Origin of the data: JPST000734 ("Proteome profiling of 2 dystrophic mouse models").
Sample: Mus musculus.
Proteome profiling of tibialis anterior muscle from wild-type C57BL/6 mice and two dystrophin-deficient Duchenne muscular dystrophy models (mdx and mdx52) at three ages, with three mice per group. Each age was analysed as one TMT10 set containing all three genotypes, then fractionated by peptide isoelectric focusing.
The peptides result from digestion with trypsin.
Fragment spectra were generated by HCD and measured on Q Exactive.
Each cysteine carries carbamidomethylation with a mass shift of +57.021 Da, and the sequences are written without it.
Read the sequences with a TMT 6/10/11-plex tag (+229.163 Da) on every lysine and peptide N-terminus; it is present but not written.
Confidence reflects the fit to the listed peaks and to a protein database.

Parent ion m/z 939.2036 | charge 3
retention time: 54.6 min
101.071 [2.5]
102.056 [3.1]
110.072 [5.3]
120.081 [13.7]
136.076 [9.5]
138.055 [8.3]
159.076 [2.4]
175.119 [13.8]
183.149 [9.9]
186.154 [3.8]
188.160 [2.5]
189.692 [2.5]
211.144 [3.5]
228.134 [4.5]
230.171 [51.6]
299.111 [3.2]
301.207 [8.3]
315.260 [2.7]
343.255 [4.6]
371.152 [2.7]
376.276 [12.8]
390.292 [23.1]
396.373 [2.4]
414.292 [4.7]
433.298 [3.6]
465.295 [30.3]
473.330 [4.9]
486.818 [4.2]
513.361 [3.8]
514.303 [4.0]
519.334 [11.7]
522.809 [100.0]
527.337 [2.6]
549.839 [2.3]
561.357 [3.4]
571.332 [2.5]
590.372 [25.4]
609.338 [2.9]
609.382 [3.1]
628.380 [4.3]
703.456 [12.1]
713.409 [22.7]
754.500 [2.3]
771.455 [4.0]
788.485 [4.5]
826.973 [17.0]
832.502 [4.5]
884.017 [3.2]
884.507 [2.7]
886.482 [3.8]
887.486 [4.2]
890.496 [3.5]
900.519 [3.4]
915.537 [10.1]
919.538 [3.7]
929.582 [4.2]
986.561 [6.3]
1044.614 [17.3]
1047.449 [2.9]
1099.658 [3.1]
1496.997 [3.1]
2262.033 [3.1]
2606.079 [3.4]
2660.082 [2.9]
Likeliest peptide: LNKDDPIGNINLAM[+15.9949]EIAE[+14.0157]K
Probability: 90%
Chemical formula: C115[13C]12H214N27[15N]3O38S
Explained intensity: 64%
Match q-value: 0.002
Source protein: Alpha-actinin-2 (Actn2, Q9JI91)
Protein positions: 203-221
Peak annotations: 376.276 is y1; 519.334 is y2; 590.372 is y3; 703.456 is y4; 832.502 is y5; 343.255 is b1; 929.582 is b4; 465.295 is b4++; 1044.614 is b5; 522.809 is b5++; 571.332 is b6++; 713.409 is b9++; 826.973 is b11++; 915.537 is y6-CH4SO; 1099.658 is y8-CH4SO; 315.260 is a1; 183.149 is internal PI-CO; 211.144 is internal PI; 228.134 is internal NI; 609.338 is internal PIGNIN; 102.056 is E immonium; 230.171 is intact tag